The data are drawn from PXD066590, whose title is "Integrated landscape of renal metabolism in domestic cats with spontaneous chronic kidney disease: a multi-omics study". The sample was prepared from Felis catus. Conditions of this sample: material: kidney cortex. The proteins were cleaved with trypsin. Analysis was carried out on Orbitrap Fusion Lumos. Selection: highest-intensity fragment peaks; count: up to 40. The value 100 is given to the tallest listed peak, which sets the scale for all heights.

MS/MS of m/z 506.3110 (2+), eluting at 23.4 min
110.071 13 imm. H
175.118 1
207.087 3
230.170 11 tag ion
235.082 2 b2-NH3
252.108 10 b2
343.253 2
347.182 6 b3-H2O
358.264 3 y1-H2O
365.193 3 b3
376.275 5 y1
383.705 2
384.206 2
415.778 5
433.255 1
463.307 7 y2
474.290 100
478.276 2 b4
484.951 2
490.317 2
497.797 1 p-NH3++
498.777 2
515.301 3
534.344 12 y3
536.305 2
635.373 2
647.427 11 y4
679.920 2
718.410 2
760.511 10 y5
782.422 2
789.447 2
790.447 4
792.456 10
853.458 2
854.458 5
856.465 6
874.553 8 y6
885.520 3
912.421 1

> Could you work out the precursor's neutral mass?
1010.607 Da [(m/z − 1.00728) × 2].

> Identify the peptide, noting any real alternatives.
HNLLASK[+229.1629] [0.99]